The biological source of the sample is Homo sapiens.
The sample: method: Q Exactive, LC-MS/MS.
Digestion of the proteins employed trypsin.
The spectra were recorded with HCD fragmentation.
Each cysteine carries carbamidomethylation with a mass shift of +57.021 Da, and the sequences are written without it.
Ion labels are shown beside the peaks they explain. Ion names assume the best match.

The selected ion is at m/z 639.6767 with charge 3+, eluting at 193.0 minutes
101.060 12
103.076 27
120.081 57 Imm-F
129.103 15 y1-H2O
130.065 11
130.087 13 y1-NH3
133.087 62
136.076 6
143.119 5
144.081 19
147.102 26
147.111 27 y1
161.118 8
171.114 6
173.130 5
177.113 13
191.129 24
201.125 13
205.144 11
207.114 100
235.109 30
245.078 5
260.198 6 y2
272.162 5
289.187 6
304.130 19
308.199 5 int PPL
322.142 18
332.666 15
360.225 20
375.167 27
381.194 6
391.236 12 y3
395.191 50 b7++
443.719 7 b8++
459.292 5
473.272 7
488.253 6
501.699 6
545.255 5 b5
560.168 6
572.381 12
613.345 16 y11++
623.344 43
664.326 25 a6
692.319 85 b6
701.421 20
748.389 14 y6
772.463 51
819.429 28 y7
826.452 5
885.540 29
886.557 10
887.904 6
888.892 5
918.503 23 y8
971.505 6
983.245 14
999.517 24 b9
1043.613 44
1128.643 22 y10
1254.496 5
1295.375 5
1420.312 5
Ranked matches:
- ERMAGFPPLVAEDIMLK (prob. 99%)
PTMs: none; Monoisotopic mass: 1915.9900 Da; Precursor mass error: +9.5 ppm; Explained intensity: 36%; Cleavages seen: 10 of 16; Source protein: Nitric oxide-associated protein 1 (NOA1, Q8NC60); Residues: 595-611; Protein's organism: Homo sapiens